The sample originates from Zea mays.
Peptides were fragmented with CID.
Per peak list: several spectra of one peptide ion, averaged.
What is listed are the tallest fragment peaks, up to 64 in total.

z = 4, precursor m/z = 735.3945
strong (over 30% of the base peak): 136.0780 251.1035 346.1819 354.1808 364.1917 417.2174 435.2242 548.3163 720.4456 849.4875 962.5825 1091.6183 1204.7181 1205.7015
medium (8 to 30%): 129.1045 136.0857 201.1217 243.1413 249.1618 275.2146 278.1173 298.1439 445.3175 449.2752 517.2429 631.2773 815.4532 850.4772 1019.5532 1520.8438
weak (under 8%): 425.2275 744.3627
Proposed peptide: ISYIAPAGQYNLQDTVLELEFQGIKK
Confidence: 90%
Next best: n/a
Elemental formula: C135H212N32O41; Intensity explained: 87%; Bond coverage: 11 of 25; Protein's organism: Zea mays
Fragment matches: 129.1045 (y1-H2O+), 136.0780 (Y immonium), 201.1217 (b2+), 251.1035 (int SY), 275.2146 (y2+), 278.1173 (int YN), 346.1819 (b3-H2O+), 354.1808 (int PAGQ), 364.1917 (b3+), 435.2242 (int SYIA), 445.3175 (y4+), 517.2429 (int PAGQY), 548.3163 (b5+), 720.4456 (y6+), 815.4532 (y14-H2O++), 849.4875 (y7+), 850.4772 (y7+ iso1), 962.5825 (y8+), 1019.5532 (y17++), 1091.6183 (y9+), 1204.7181 (y10+), 1205.7015 (y10+ iso1)